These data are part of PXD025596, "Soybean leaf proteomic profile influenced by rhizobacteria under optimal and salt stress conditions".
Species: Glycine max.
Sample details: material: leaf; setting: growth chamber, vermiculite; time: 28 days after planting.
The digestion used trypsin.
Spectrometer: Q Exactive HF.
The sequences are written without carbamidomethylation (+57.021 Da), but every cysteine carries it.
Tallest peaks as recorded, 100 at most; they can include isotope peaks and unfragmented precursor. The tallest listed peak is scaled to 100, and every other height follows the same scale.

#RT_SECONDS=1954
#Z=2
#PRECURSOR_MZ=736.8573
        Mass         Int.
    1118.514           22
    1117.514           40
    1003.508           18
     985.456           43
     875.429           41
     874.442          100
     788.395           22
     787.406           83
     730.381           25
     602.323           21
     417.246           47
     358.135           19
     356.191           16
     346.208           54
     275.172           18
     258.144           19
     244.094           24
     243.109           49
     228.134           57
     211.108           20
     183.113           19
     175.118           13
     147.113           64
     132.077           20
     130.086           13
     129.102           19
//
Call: INQDQSGGAGQAAQK
Conf.: 0.99
Mods: none | Elemental formula: C58H97N21O24 | Monoisotopic mass: 1471.7015 Da | Mass error: -1.0 ppm | Explained intensity: 85% | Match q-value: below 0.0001 | Order taken from the database: I1-N2, D4-Q5, G8-A9, G10-Q11
Interpreted peaks:
147.11 → y1 +K
275.17 → y2 +Q
346.21 → y3 +A
417.25 → y4 +A
602.32 → y6 +GQ
730.38 → y8 +GA
787.41 → y9 +G
874.44 → y10 +S
1117.51 → y12 +DQ
228.13 → b2 +IN
356.19 → b3 +Q
129.10 → y1-H2O
130.09 → y1-NH3
258.14 → y2-NH3
985.46 → y11-NH3
211.11 → b2-NH3
243.11 → int NQ
244.09 → int QD
358.14 → int NQD
1118.51 → y12 13C